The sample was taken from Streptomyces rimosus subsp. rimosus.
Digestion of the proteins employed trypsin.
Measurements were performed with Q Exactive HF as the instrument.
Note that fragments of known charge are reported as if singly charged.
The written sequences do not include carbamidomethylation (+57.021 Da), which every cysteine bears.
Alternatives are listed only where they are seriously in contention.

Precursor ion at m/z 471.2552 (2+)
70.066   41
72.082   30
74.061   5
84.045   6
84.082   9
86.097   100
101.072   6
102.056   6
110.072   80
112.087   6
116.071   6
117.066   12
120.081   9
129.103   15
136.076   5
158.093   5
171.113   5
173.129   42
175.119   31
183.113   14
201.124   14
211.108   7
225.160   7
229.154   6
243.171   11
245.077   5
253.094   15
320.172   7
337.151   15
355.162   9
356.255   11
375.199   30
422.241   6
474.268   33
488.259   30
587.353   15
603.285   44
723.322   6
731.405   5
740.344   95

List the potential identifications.
[Gln->pyro-Glu]-QVGSLVAER
Est. probability: 99%

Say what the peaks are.
72.082 immonium V; 84.045 a1; 86.097 immonium L/I; 101.072 immonium Q; 102.056 immonium E; 112.087 immonium R-NH3; 158.093 y1-NH3; 175.119 y1; 183.113 a2; 211.108 b2; 337.151 b4-H2O; 355.162 b4; 375.199 y3; 474.268 y4; 587.353 y5; 731.405 y7

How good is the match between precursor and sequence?
Calculation gives m/z 471.2562, hence an error of -2.1 ppm.

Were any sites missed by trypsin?
Zero.